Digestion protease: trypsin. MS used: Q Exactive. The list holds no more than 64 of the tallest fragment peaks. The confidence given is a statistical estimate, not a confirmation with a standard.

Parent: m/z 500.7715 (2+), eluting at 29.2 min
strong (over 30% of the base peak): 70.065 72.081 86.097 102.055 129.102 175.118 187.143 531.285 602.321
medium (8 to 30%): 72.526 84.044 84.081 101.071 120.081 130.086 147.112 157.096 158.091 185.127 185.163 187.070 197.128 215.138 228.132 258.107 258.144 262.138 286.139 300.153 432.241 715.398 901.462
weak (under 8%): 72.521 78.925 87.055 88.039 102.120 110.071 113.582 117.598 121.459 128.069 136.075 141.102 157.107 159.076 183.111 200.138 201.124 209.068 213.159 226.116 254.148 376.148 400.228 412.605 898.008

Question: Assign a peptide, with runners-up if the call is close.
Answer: VGELAGEVAR
ID confidence: 0.99

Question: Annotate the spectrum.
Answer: imm V = 72.081, imm E-H2O = 84.044, imm L/I = 86.097, imm E = 102.055, a2 = 129.102, b2 = 157.096, y1-H2O = 157.107, y1-NH3 = 158.091, GE-CO internal = 159.076, y1 = 175.118, LA internal = 185.127, GE internal = 187.070, AGE internal = 258.107, a3 = 258.144, b3 = 286.139, GEL internal = 300.153, y5 = 531.285, y6 = 602.321, y7 = 715.398, y9 = 901.462

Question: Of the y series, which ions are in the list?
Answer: y1, y5, y6, y7 and y9.

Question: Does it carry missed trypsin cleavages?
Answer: No site was missed.

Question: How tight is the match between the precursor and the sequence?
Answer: The calculated m/z comes out at 500.7747, for an error of -6.5 ppm.

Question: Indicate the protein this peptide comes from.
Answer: SWIM-type domain-containing protein (NITMOv2_0263, A0A0K2G7W1), residues 250 to 259.